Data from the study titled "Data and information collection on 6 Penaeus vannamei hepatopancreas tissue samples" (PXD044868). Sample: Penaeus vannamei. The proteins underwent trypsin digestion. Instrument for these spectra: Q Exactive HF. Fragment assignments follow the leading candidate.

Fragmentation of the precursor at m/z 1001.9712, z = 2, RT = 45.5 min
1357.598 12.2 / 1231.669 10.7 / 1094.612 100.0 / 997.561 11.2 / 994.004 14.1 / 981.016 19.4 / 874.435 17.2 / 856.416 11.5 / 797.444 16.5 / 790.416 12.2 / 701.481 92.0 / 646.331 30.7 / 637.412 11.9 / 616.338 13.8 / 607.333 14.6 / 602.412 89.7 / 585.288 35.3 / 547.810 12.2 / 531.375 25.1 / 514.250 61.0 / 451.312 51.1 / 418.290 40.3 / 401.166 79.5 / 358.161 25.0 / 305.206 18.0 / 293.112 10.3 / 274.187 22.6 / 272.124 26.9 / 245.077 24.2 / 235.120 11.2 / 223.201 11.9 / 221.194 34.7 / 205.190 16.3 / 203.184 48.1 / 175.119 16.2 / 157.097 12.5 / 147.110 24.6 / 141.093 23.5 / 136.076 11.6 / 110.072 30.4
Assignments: [(175.119, "y1"), (274.187, "y2"), (646.331, "y5"), (874.435, "y7"), (293.112, "b2"), (1357.598, "b11"), (856.416, "y7-18"), (136.076, "Y immonium")]
Rank 1: YEAYFSRPDIDGWEVR
ID confidence: 0.80
Observed mass: 2001.928 Da